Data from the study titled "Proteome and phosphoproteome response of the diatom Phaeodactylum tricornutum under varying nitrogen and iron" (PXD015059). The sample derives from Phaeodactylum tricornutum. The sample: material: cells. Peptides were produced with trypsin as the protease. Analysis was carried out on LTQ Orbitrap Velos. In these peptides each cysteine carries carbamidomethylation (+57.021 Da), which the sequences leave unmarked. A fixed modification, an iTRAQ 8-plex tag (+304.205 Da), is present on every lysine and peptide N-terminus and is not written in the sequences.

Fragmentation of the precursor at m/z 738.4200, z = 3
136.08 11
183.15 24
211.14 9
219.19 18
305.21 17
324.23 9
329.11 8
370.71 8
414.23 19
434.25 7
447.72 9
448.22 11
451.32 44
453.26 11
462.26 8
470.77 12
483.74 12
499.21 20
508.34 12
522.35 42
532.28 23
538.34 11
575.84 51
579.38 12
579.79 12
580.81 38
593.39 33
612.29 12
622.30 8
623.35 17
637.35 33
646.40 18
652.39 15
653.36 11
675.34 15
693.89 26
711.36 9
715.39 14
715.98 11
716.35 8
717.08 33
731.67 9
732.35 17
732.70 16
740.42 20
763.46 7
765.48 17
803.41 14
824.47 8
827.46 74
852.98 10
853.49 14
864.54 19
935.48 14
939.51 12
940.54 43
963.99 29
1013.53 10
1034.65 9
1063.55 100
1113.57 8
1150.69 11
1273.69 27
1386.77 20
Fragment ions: 451.32 = y1 | 522.35 = y2 | 593.39 = y3 | 740.42 = y4 | 370.71 = y4++ | 827.46 = y5 | 414.23 = y5++ | 940.54 = y6 | 470.77 = y6++ | 575.84 = y8++ | 434.25 = b1 | 646.40 = b3 | 1063.55 = b7 | 1273.69 = b9 | 1386.77 = b10 | 763.46 = y5-CH4SO | 462.26 = y6-NH3++ | 717.08 = prec-CH4SO+++ | 324.23 = int(PIL) | 305.21 = tag ion
Rank 1: ELVSSDQPILSM[Oxidation]AAK
Reliability: near certain
Matched intensity: 48% | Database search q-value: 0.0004 | From protein: Uncharacterized protein (PTTT1_LOCUS41820, A0A8J9TV23) | Precursor neutral mass: 2212.238 Da